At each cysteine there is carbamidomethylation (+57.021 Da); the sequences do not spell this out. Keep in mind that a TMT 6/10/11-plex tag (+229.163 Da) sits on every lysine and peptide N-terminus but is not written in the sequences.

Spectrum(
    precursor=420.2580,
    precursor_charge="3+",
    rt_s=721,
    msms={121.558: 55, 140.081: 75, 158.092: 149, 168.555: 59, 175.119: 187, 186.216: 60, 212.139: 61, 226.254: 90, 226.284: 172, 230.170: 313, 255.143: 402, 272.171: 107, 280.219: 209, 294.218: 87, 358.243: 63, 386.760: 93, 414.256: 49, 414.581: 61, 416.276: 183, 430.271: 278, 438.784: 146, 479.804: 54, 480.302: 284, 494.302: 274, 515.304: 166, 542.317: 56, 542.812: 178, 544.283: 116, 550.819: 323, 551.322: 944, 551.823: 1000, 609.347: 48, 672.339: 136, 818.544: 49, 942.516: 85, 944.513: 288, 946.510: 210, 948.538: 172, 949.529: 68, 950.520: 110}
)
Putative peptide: KQGSQPR
Confidence: high
Modifications: only the fixed ones; Elemental formula: C48[13C]8H97N15[15N]2O15; Precursor error: -3.0 ppm; Backbone bonds with an ion: 6 of 6; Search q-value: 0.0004; Taxon: Homo sapiens; Residues whose order the peaks leave open: none
Fragment annotation:
255.143  y2-NH3+
230.170  cleaved tag
430.271  b4++
494.302  b5++
175.119  y1+
158.092  y1-NH3+
672.339  y6+
544.283  y5+
272.171  y2+
386.760  b3++
294.218  b1++
358.243  b2++
414.581  prec-NH3+++
414.256  prec-H2O+++

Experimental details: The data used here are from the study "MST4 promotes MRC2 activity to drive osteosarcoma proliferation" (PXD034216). The sample was sourced from Homo sapiens. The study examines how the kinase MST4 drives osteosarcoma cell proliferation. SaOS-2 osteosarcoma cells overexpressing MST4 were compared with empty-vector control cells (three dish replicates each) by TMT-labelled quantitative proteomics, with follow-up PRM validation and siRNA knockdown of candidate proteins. Proteins were digested with trypsin. Measured on Orbitrap Fusion (HCD).